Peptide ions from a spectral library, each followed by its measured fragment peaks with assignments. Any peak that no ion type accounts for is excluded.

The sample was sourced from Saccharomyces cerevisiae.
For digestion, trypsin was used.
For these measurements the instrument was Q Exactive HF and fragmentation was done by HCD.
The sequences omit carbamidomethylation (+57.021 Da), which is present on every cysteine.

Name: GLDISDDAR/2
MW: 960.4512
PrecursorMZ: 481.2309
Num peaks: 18
143.118 100 a2
158.092 6 y1-NH3
171.113 39 b2
173.128 8 IS-CO internal
175.119 19 y1
183.113 7 IS-H2O internal
201.123 46 IS internal
229.116 14 LD internal
246.156 63 y2
286.139 39 b3
316.149 9 DIS internal
361.182 18 y3
476.204 9 y4
546.213 4 y5-NH3
563.241 77 y5
676.325 40 y6
773.343 5 y7-H2O
791.352 82 y7
Posterior probability: 99%

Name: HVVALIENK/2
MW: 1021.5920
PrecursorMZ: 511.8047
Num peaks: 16
102.055 9 immonium E
110.072 100 immonium H
129.102 41 y1-H2O
130.087 16 y1-NH3
147.113 33 y1
209.140 36 a2
237.135 22 b2
244.131 6 y2-NH3
261.156 13 y2
284.198 7 VAL internal
318.193 7 b3-H2O
372.188 6 y3-H2O
390.198 5 y3
407.240 7 b4
520.325 11 b5
786.470 8 y7
Posterior probability: 99%

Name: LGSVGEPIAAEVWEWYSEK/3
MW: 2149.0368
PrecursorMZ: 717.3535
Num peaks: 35
129.102 20 y1-H2O
136.076 27 immonium Y
147.113 21 y1
159.092 100 immonium W
171.113 15 b2
183.150 33 PI-CO internal
199.109 12 EP-CO internal
201.088 12 AE internal
211.144 28 PI internal
227.102 26 EP internal
240.135 13 b3-H2O
258.142 14 b3
272.124 10 AAE internal
282.181 11 PIA internal
316.129 21 WE internal
353.220 11 PIAA internal
363.187 42 y3
482.260 25 PIAAE internal
502.211 10 WEW internal
525.264 12 b6-H2O
526.252 47 y4
543.279 13 b6
640.335 15 b7
712.330 65 y5
753.420 16 b8
823.361 14 y6-H2O
841.373 57 y6
877.480 11 b10-H2O
895.487 16 b10
1006.519 9 b11-H2O
1024.525 24 b11
1027.453 90 y7
1126.527 27 y8
1255.571 14 y9
1326.609 10 y10
Posterior probability: 99%

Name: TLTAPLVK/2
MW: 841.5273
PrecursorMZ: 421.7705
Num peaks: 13
129.102 27 y1-H2O
130.087 12 y1-NH3
147.113 19 y1
187.144 100 a2
197.128 5 b2-H2O
215.139 15 b2
246.181 13 y2
270.145 7 TAP internal
310.212 11 PLV internal
383.228 8 LTAP internal
456.318 33 y4
527.355 6 y5
628.404 25 y6
Posterior probability: 99%

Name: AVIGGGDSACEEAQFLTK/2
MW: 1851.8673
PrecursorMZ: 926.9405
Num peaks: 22
120.081 20 immonium F
129.103 36 y1-H2O
130.087 18 y1-NH3
143.118 63 a2
147.113 41 y1
171.113 100 b2
228.135 30 IGG internal
248.161 52 y2
285.158 16 IGGG internal
287.099 23 GGGD internal
341.219 15 b4
361.245 31 y3
508.318 41 y4
636.373 18 y5
707.412 32 y6
836.458 29 y7
965.497 31 y8
1125.526 56 y9
1196.563 30 y10
1283.595 28 y11
1512.666 15 y14
1569.691 29 y15
Posterior probability: 99%